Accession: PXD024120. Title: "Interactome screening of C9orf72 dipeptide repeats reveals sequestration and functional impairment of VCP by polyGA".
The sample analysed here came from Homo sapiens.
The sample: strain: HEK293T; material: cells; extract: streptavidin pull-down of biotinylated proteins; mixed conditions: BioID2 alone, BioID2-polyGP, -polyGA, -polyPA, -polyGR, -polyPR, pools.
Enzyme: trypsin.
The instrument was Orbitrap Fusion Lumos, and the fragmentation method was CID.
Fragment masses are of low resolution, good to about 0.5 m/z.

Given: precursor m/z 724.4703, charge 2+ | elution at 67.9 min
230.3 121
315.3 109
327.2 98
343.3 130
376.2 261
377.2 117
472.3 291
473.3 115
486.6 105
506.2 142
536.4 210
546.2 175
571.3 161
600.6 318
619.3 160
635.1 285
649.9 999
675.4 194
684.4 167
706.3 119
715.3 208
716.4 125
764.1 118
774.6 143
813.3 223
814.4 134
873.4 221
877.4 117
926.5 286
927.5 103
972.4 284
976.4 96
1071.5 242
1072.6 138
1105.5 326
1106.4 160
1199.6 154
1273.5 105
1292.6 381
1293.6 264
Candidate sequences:
#1 (+229.16)-FLELVQLK(+229.16) - 0.40
#2 (+229.16)-LSDK(+229.16)GLK(+229.16) - 0.15
#3 (+229.16)-EFLIAVGLK(+229.16) - 0.05
#4 other - 0.40
Measured neutral mass: 1446.926 Da
Ion assignments for the first candidate: 376.2 y1, 472.3 b2-H2O or y2-NH3, 536.4 y7++, 619.3 b3, 715.3 precursor-H2O++, 1071.5 y7